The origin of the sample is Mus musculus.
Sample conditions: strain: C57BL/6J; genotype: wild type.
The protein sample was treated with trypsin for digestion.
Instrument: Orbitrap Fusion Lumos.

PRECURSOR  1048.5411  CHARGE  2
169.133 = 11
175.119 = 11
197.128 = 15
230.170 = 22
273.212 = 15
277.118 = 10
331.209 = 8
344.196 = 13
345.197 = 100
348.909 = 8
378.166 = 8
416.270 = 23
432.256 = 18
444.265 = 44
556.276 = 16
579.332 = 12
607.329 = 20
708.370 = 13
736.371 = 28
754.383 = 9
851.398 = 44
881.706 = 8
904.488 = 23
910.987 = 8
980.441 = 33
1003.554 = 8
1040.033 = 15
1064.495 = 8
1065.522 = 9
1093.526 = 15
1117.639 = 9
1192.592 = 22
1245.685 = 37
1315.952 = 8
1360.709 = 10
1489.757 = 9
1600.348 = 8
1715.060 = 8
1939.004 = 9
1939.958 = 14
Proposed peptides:
1. [TMT6plex]-DVYEDELVPVFETVGR	99%
Precursor error: +0.0 ppm | Matched intensity: 81% | Organism: Mus musculus | Neutral mass: 2095.068 Da | Residues whose order the peaks leave open: P9-V10, F11-E12, V14-G15
Fragment matches: 175.119 = y1, 331.209 = y3, 432.256 = y4, 708.370 = y6, 904.488 = y8, 1003.554 = y9, 1245.685 = y11, 1360.709 = y12, 1489.757 = y13, 345.197 = b1, 444.265 = b2, 607.329 = b3, 736.371 = b4, 851.398 = b5, 980.441 = b6, 1093.526 = b7, 1192.592 = b8, 416.270 = a2, 579.332 = a3, 1040.033 = p-17^2, 169.133 = internal VP-28, 197.128 = internal VP, 277.118 = internal FE, 344.196 = internal PVF, 378.166 = internal FET, 230.170 = cleaved tag